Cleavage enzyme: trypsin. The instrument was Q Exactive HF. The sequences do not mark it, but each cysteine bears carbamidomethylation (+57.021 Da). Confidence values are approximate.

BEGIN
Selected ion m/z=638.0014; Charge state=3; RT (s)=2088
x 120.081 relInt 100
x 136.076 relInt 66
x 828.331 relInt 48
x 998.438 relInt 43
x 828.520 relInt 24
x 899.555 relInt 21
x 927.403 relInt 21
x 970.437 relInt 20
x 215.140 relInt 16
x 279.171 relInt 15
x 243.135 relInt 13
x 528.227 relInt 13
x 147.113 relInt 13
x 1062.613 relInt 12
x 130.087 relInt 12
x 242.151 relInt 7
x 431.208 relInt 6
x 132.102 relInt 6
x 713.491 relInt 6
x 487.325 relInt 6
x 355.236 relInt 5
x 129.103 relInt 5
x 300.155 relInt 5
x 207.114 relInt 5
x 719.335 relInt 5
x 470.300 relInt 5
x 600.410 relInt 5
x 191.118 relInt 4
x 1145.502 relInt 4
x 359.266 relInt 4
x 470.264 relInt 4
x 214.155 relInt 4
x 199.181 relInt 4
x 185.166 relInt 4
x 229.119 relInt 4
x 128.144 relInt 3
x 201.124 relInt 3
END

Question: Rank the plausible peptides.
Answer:
  IEASFNGMYADLLQLVK (confidence 99%)

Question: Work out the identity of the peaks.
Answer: 147.113: y1; 359.266: y3; 487.325: y4; 600.410: y5; 713.491: y6; 828.520: y7; 899.555: y8; 1062.613: y9; 243.135: b2; 719.335: b7; 129.103: y1-H2O; 130.087: y1-NH3; 470.300: y4-NH3; 215.140: a2; 201.124: int. DL-CO; 214.155: int. LQ-CO; 229.119: int. DL; 242.151: int. LQ; 300.155: int. ADL; 355.236: int. LLQ; 470.264: int. DLLQ; 120.081: immonium F; 136.076: immonium Y